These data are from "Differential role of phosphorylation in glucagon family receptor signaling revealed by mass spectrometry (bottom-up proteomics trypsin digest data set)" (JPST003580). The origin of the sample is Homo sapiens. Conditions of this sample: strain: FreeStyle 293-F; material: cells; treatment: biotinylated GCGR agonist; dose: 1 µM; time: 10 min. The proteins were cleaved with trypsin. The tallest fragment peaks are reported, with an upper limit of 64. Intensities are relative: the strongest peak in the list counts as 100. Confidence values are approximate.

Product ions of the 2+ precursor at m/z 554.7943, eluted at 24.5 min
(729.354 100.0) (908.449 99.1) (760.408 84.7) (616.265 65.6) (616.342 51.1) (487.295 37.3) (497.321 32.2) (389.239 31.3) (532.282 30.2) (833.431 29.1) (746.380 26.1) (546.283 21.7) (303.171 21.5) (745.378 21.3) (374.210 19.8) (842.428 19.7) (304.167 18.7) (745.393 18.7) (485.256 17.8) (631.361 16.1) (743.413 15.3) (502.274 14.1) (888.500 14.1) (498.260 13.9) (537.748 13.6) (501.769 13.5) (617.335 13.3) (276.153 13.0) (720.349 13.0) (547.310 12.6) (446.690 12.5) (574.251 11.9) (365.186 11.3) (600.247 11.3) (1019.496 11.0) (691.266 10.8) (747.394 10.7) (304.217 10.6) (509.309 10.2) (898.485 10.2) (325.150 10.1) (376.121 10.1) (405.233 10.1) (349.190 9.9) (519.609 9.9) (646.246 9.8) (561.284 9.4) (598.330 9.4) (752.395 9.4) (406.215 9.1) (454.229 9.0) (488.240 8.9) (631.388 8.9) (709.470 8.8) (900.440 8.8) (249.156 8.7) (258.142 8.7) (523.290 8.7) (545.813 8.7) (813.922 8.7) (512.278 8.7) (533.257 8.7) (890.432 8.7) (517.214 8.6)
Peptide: [+57.0215]-YKEELIEK [0.80]
Observed mass: 1107.574 Da
Marked peaks: 258.142 y2-H2O; 276.153 y2; 349.190 b2; 389.239 y3; 546.283 p-NH3 2+; 631.361 y5; 720.349 b5; 760.408 y6; 833.431 b6; 888.500 y7